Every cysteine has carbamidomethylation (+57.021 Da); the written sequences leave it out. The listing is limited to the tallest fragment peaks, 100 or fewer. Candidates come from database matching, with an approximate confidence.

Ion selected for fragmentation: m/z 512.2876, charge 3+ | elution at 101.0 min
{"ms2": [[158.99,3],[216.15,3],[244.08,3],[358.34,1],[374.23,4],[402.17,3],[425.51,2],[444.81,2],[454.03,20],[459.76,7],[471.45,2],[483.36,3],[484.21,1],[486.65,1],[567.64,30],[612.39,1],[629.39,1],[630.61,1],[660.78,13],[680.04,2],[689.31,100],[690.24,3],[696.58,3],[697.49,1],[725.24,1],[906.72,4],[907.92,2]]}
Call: SAGWNIPIGTLLHR
Match confidence: tentative, 45%
Competing matches: SAGWNIPIGTLIHR [tentative, 45%]
Measured neutral mass: 1533.841 Da
Peak labels, taking the likeliest candidate: 425.51: y3 | 696.58: y6 | 906.72: y8 | 454.03: y8(2+) | 567.64: y10(2+) | 660.78: y11(2+) | 689.31: y12(2+) | 459.76: y12(3+) | 483.36: y13(3+) | 216.15: b3 | 402.17: b4 | 629.39: b6 | 444.81: y8-H2O(2+) | 374.23: a4 | 697.49: y6+i

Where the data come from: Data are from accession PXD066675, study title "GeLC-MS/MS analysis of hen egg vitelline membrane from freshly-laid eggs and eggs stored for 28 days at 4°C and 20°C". Species sampled: Gallus gallus. The sample: strain: Lohmann Tradition laying hens; material: egg vitelline membrane; time: 28 days storage; treatment: storage at 20 °C. The proteins had been digested by trypsin. Acquired on LTQ Orbitrap Velos. Low-resolution MS/MS; allow 0.5 m/z on fragment masses.